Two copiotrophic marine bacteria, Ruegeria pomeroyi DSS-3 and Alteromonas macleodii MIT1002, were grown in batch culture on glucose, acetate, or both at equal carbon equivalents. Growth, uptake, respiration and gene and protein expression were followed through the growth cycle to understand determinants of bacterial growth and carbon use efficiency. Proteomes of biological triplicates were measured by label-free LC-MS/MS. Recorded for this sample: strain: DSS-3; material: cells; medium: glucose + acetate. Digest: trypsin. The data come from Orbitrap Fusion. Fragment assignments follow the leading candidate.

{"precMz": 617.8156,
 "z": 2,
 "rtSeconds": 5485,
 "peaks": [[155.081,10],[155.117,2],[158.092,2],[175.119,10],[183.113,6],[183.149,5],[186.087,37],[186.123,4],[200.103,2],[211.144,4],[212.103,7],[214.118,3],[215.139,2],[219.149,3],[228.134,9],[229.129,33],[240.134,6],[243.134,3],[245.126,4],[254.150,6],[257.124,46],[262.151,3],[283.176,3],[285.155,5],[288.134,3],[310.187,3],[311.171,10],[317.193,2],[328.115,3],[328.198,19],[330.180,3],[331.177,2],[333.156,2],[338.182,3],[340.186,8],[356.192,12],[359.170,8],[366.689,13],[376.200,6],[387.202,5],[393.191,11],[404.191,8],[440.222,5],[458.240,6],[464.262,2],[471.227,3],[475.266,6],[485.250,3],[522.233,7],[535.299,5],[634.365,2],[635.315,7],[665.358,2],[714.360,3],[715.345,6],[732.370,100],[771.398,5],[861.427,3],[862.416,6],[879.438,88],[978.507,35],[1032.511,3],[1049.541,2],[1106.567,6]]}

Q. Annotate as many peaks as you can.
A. y1 175.119, y2 262.151, y3 393.191, y4 522.233, y5 635.315, y6 732.370, y6++ 366.689, y7 879.438, y7++ 440.222, y8 978.507, y9 1049.541, y10 1106.567, b3 186.087, b4 257.124, b5 356.192, y2-NH3 245.126, y6-H2O 714.360, y6-NH3 715.345, y7-H2O 861.427, y7-NH3 862.416, y9-NH3 1032.511, b5-H2O 338.182, b6-H2O 485.250, a3 158.092, a4 229.129, a5 328.198, internal PL-CO 183.149, internal AGA 200.103, internal PL 211.144, internal GAV 228.134, internal PLE 340.186, internal PLEM 471.227

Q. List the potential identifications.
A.
#1 GAGAVFPLEMSR (confidence 99%)
Likely also present: IETDGSITPDDAVAFAAR (3+, m/z 616.97): b2 243.134, y3 317.193, y4 464.262, y5 535.299, y6 634.365